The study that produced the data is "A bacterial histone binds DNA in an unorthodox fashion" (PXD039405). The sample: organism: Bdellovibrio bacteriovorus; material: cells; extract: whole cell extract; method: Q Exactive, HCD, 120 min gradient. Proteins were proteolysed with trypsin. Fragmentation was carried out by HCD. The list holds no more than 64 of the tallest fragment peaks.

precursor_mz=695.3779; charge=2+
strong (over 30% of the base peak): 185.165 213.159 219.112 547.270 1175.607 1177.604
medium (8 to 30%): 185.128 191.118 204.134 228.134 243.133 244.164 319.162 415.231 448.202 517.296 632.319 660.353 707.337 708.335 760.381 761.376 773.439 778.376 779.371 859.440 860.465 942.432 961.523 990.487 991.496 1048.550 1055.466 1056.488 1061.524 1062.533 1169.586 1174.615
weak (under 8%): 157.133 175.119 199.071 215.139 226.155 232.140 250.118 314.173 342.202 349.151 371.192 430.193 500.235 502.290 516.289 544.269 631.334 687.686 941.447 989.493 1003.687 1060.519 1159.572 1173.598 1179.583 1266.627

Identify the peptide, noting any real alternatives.
VLESTSLIVEDGK
Confidence: very strong

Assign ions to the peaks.
a2 = 185.17; y2 = 204.13; b2 = 213.16; internal-LE-CO = 215.14; internal-LE = 243.13; y3 = 319.16; b3 = 342.20; y4-H2O = 430.19; y4 = 448.20; y5 = 547.27; y6 = 660.35; y7 = 773.44; y8 = 860.47; y9 = 961.52; y10 = 1048.55; y11-H2O = 1159.57; y11 = 1177.60